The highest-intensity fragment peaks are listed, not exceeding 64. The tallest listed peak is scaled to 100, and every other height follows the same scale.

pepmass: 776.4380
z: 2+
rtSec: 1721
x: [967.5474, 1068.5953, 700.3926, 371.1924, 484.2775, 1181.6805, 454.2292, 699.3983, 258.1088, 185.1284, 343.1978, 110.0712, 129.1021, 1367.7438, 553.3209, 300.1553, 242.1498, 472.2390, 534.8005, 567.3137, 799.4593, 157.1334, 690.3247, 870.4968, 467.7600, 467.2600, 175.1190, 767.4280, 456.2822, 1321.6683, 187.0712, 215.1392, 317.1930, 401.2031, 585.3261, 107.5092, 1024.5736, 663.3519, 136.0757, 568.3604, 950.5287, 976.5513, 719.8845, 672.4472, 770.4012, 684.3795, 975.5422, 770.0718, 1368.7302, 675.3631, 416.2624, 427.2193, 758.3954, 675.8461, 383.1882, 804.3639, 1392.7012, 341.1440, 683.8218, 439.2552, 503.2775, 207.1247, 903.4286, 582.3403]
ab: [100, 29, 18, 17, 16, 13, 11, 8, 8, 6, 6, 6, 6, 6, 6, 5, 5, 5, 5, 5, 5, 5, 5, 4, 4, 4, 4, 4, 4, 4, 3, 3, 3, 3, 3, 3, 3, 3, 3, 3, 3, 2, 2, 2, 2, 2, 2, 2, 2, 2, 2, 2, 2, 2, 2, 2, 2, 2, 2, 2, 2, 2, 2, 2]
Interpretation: IAGELTPAVFHVAAR (0.99)
Formula: C71H114N20O19 | Precursor error: +2.9 ppm | Cleavages seen: 12 of 14 | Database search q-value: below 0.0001 | Protein's organism: Akkermansia muciniphila | Precursor neutral mass: 1550.861 Da | Order not shown by the fragments: I1-A2
Peak labels: H immonium at 110.0712, a2+ at 157.1334, y1+ at 175.1190, b2+ at 185.1284, internal GE at 187.0712, internal LT at 215.1392, b3+ at 242.1498, internal AGE at 258.1088, internal GEL at 300.1553, y3+ at 317.1930, a4+ at 343.1978, b4+ at 371.1924, internal GELT at 401.2031, y4+ at 416.2624, a5+ at 456.2822, b5+ at 484.2775, y10++ at 534.8005, y5+ at 553.3209, b6-H2O+ at 567.3137, y11-H2O++ at 582.3403, b6+ at 585.3261, y13++ at 684.3795, y6+ at 700.3926, precursor-H2O++ at 767.4280, y7+ at 799.4593, y8+ at 870.4968, y9-NH3+ at 950.5287, y9+ at 967.5474, y10+ at 1068.5953, y11+ at 1181.6805, y13+ at 1367.7438

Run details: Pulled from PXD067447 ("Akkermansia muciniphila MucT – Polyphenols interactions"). Source organism: Akkermansia muciniphila ATCC BAA-835. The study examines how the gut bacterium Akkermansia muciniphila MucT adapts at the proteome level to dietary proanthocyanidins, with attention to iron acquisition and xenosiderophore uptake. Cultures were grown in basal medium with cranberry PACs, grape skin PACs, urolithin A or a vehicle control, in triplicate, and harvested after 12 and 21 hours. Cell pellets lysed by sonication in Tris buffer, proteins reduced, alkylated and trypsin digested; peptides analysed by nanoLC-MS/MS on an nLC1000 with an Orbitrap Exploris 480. Recorded for this sample: strain: MucT (ATCC BAA-835); material: cells; medium: basal medium; treatment: vehicle control; time: 21 h. The digestion used trypsin. Instrument used: Orbitrap Exploris 480. Fragmentation used: HCD.